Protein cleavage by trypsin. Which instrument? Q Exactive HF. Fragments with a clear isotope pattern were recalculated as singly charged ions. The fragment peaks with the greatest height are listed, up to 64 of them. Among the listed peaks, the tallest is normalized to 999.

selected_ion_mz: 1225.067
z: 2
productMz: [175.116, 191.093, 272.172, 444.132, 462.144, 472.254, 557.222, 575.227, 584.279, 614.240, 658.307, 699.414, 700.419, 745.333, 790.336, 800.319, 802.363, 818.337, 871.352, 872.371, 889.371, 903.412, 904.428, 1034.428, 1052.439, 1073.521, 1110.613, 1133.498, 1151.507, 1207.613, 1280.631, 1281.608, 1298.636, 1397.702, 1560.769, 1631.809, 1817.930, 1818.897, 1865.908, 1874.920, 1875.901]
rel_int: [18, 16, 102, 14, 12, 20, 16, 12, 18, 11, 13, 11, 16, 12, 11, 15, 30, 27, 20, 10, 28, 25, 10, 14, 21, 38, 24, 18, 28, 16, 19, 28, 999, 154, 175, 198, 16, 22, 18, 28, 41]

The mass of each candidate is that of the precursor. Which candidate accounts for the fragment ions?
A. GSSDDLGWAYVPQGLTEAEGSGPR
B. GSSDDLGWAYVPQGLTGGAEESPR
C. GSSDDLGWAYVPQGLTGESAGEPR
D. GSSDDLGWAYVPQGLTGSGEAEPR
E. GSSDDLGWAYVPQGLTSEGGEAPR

It is D, GSSDDLGWAYVPQGLTGSGEAEPR.

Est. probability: 0.99
Ions assigned: 175.116 (y1); 272.172 (y2); 472.254 (y4); 658.307 (y6); 745.333 (y7); 802.363 (y8); 903.412 (y9); 1073.521 (y11); 1298.636 (y13); 1397.702 (y14); 1560.769 (y15); 1631.809 (y16); 1874.920 (y18); 462.144 (b5); 575.227 (b6); 818.337 (b8); 889.371 (b9); 1052.439 (b10); 1151.507 (b11); 584.279 (y5-NH3); 1280.631 (y13-H2O); 1281.608 (y13-NH3); 444.132 (b5-H2O); 557.222 (b6-H2O); 614.240 (b7-H2O); 800.319 (b8-H2O); 871.352 (b9-H2O); 1034.428 (b10-H2O); 1133.498 (b11-H2O); 790.336 (a8)